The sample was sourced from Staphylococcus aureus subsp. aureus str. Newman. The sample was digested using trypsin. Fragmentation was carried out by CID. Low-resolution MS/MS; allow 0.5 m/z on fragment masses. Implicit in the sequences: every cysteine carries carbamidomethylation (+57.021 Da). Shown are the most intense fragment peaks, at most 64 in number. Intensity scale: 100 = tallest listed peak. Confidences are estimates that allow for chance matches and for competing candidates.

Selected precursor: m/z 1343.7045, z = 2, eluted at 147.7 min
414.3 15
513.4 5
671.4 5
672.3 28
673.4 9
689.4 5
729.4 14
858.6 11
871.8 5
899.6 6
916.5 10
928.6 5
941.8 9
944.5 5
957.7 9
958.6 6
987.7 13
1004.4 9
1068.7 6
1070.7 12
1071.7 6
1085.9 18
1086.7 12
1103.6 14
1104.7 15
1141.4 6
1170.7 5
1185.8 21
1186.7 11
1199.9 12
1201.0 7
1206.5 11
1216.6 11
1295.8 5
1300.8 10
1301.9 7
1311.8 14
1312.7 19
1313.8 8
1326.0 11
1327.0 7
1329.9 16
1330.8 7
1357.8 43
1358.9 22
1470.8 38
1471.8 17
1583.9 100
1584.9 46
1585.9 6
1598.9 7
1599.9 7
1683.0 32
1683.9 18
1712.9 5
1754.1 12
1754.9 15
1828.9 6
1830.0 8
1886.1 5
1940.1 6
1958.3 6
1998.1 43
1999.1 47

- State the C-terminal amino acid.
  K = lysine.

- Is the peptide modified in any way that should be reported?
  No modifications to list.

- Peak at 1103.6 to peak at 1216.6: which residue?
  The spacing of 113.0 matches leucine or isoleucine (L/I), whose residue mass is 113.1.

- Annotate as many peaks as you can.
  414.3 = y4; 513.4 = y5 +V; 729.4 = y7 +SE; 858.6 = y8 +E; 957.7 = y9 +V; 1070.7 = y10 +I; 1185.8 = y11 +D; 1300.8 = y12 +D; 1357.8 = y13 +G; 1470.8 = y14 +L; 1583.9 = y15 +L; 1683.0 = y16 +V; 1754.1 = y17 +A; 1998.1 = y19 +PF; 1206.5 = y23++; 689.4 = b6; 1004.4 = b9 +PFA; 1103.6 = b10 +V; 1216.6 = b11 +L; 1329.9 = b12 +L; 1828.9 = b17; 671.4 = b6-H2O; 672.3 = b6-NH3; 916.5 = b8-NH3; 987.7 = b9-NH3; 1086.7 = b10-NH3; 1311.8 = b12-H2O; 1312.7 = b12-NH3; 1598.9 = b15-H2O; 1712.9 = b16-NH3; 1940.1 = b18-H2O; 673.4 = b6-NH3 isotope; 958.6 = y9 isotope; 1071.7 = y10 isotope; 1186.7 = y11 isotope; 1313.8 = b12-NH3 isotope; 1330.8 = b12 isotope; 1358.9 = y13 isotope; 1471.8 = y14 isotope; 1584.9 = y15 isotope; 1683.9 = y16 isotope; 1754.9 = y17 isotope; 1830.0 = b17 isotope; 1999.1 = y19 isotope

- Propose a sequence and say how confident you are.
  QFIGNEPFAVLLGDDIVESEVPAVK (firm)

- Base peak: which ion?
  Ion y15 is the peak at m/z 1583.9: the last 15 residues (LLGDDIVESEVPAVK), charge 1+.

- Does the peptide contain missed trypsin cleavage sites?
  Missed cleavages: none.

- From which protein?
  UTP--glucose-1-phosphate uridylyltransferase (gtaB, Q99RD4), residues 119 to 143.